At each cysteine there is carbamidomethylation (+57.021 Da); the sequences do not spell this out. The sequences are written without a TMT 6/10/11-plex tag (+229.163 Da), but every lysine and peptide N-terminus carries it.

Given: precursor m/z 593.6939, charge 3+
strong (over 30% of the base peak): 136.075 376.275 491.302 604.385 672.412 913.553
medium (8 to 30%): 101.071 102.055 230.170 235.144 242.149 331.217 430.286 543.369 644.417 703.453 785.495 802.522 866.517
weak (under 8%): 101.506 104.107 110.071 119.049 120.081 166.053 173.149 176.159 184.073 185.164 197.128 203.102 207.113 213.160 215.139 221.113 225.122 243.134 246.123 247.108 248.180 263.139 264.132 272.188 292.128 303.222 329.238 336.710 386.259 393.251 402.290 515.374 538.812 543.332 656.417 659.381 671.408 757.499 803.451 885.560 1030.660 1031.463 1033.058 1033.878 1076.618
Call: TVLELQYVLDK
Probability correct: 99%
Mods: only the fixed ones | Formula: C77[13C]8H141N15[15N]2O23 | Theoretical neutral mass: 1778.0595 Da | Precursor error: +0.2 ppm | Explained intensity: 88% | Backbone bonds with an ion: 10 of 10 | Protein match: Caprin-1 (Caprin1, Q60865) | Residues: 146-156 | Organism: Mus musculus | Order not shown by the fragments: none
What each peak is:
101.071  imm(Q)
102.055  imm(E)
136.075  imm(Y)
185.164  int(VL-CO)
213.160  int(VL)
215.139  int(LE-CO)
225.122  int(LE-H2O)
230.170  intact tag
235.144  int(YV-CO)
242.149  int(LQ)
243.134  int(LE)
263.139  int(YV)
264.132  int(QY-CO)
292.128  int(QY)
303.222  a1+
331.217  b1+
376.275  y1+
402.290  a2+
430.286  b2+
491.302  y2+
515.374  a3+
543.369  b3+
604.385  y3+
644.417  a4+
672.412  b4+
703.453  y4+
757.499  a5+
785.495  b5+
866.517  y5+
885.560  a6+
913.553  b6+
1076.618  b7+

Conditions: Sample: Mus musculus. Sample details: material: primary lung fibroblasts; tmt channels: control, hypoosmotic, hyperosmotic, low temperature, high temperature (duplicates) mixed in one run. The protease used was trypsin. The peptide ions were fragmented by HCD; the mass spectrometer was Q Exactive.